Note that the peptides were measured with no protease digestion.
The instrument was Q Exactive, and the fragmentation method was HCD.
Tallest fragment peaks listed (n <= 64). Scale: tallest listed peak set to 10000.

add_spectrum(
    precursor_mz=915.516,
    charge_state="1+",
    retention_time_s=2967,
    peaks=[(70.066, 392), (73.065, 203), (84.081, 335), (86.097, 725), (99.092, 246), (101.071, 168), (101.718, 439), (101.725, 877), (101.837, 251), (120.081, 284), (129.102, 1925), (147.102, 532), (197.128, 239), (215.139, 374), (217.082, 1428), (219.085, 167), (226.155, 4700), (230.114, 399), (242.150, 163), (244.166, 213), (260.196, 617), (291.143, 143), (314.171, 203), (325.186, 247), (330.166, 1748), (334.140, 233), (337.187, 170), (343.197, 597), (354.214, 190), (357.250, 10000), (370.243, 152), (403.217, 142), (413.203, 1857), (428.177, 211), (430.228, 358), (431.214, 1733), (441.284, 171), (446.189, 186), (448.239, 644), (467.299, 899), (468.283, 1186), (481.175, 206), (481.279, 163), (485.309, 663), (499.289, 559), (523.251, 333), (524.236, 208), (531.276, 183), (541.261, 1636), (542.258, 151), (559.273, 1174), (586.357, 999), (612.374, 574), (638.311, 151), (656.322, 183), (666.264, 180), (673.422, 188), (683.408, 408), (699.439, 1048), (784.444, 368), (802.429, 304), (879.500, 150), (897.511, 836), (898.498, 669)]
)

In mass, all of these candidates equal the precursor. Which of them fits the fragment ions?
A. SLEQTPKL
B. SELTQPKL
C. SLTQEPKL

Which one? B, SELTQPKL. In terms of matched b and y ions, the counts are 6 for A, 10 for B and 5 for C.

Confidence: 99%
Explained peaks: 260.196 [y(2)]; 357.250 [y(3)]; 485.309 [y(4)]; 586.357 [y(5)]; 699.439 [y(6)]; 217.082 [b(2)]; 330.166 [b(3)]; 431.214 [b(4)]; 559.273 [b(5)]; 656.322 [b(6)]; 467.299 [y(4)-H2O]; 468.283 [y(4)-NH3]; 413.203 [b(4)-H2O]; 541.261 [b(5)-H2O]; 638.311 [b(6)-H2O]; 403.217 [a(4)]; 531.276 [a(5)]; 897.511 [p-H2O]; 197.128 [int LT-H2O]; 215.139 [int LT]; 226.155 [int PK]; 230.114 [int TQ]; 325.186 [int LTQ-H2O]; 343.197 [int LTQ]; 354.214 [int QPK]; 70.066 [Imm-P]; 84.081 [Imm-K-NH3]; 86.097 [Imm-L/I]; 101.071 [Imm-Q]